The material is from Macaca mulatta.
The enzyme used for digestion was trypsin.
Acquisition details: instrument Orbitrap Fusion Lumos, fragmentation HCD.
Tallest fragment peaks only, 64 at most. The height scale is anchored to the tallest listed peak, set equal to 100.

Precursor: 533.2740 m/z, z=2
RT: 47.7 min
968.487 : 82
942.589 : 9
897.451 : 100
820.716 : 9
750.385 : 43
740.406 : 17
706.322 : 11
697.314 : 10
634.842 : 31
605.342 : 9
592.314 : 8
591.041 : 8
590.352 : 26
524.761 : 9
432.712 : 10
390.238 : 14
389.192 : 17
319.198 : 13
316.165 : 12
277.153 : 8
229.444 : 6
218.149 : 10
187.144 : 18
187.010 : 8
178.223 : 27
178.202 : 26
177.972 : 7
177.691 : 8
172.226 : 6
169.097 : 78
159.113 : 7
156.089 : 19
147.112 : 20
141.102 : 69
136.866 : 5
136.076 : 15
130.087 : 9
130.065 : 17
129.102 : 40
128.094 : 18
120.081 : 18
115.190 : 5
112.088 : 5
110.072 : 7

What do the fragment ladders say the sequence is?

The neutral mass is 1064.533 Da for the 2+ precursor at m/z 533.2740.

We read the y series from the C-terminus, starting from water plus a proton (19.018):
y1 147.112: +128.094 = K
y2 218.149: +71.037 = A
y3 319.198: +101.049 = T
y4 390.238: +71.040 = A
y6 590.352: +200.114 = a gap that fits L/I + S, or T + V (order open)
y7 750.385: +160.033 = C(+57.02)
y8 897.451: +147.066 = F
y9 968.487: +71.036 = A
Delta (MH+ - last y): 97.05 = P

The b ions, taken from the N-terminus, build up from a proton (1.007):
b2 169.097: +168.090 = a gap that fits A + P (order open)
b3 316.165: +147.068 = F

The steps fix PAFC(+57.02){200.114}ATAK, where a mass stands for residues that they leave open.

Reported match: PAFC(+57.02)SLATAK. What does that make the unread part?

200.114 = SL (calculated 200.116)
Calculated mass 1064.532 Da; observed 1064.533 Da.

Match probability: 99%
Peak identities: 120.081 -> F immonium | 129.102 -> y1-H2O+ | 130.087 -> y1-NH3+ | 141.102 -> a2+ | 147.112 -> y1+ | 169.097 -> b2+ | 218.149 -> y2+ | 316.165 -> b3+ | 319.198 -> y3+ | 390.238 -> y4+ | 524.761 -> precursor-NH3++ | 590.352 -> y6+ | 750.385 -> y7+ | 897.451 -> y8+ | 968.487 -> y9+